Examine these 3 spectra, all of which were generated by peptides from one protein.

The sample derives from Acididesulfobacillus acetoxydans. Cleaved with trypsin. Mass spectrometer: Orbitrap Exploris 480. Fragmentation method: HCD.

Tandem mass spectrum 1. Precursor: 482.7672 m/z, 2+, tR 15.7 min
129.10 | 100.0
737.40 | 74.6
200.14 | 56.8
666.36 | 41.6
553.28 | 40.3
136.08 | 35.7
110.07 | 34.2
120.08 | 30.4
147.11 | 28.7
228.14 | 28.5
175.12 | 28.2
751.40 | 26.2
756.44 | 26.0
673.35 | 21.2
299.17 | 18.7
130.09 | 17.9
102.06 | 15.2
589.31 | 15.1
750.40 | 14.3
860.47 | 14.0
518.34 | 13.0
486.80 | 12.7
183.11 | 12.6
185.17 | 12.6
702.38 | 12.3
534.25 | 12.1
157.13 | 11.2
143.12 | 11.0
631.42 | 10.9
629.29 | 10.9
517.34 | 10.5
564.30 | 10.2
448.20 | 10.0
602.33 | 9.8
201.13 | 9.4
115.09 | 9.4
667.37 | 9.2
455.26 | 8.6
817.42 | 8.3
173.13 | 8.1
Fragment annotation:
y6: 737.40
a2: 200.14
y5: 666.36
y4: 553.28
imm. Y: 136.08
b2: 228.14
y1: 175.12
b3: 299.17
Assignment: NLAIYTNR
Confidence: high

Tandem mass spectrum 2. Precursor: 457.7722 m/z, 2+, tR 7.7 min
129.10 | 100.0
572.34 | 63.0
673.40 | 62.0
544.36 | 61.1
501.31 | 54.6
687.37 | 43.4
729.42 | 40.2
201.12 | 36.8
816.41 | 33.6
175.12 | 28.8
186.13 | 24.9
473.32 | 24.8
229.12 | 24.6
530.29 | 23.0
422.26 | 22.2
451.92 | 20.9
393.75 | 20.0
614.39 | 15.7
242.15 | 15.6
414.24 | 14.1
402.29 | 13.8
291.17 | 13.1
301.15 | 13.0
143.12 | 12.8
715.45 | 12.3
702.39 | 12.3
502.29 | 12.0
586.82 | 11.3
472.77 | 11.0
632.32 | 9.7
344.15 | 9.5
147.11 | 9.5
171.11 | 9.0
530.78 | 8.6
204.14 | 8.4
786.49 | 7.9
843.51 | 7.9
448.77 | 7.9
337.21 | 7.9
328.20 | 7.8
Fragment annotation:
y6: 673.40
y5: 544.36
y1: 175.12
y4: 473.32
y8^2+: 422.26
y7^2+: 393.75
b3: 242.15
y3: 402.29
y7: 786.49
y8: 843.51
precursor-H2O^2+: 448.77
y6^2+: 337.21
y6-H2O^2+: 328.20
Assignment: AGLEAAVKR
Confidence: high
Another precursor seems to contribute: GKDLPLSGK (2+, m/z 457.77): y1 147.11, b2 186.13, y2 204.14, y3 291.17, b3 301.15, b4 414.24, y5 501.31, y6 614.39, y7 729.42

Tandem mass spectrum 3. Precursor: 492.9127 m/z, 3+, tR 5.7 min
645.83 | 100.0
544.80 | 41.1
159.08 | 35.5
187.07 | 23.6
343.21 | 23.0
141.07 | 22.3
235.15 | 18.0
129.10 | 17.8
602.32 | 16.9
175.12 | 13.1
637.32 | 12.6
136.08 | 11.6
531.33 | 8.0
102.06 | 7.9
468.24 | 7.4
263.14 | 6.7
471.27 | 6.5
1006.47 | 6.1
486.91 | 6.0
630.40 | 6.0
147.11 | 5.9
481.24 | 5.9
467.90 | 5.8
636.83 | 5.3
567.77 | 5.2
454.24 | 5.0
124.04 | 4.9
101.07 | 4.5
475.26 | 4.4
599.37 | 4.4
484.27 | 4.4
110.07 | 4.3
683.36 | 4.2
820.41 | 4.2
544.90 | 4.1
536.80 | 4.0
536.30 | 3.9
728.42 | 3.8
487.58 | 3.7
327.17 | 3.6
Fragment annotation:
y11^2+: 645.83
y9^2+: 544.80
a2: 159.08
b2: 187.07
y3: 343.21
y10^2+: 602.32
y1: 175.12
y11-NH3^2+: 637.32
imm. E: 102.06
y4: 471.27
b9: 1006.47
precursor-H2O^3+: 486.91
y11-H2O^2+: 636.83
b10^2+: 567.77
y4-NH3: 454.24
imm. Q: 101.07
y5: 599.37
y9-NH3^2+ M+1: 536.80
y9-NH3^2+: 536.30
y6: 728.42
Assignment: GESDGRFEKQPAR
Confidence: very high

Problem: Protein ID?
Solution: DNA helicase-like protein (DEACI_0032, A0A8S0WR66).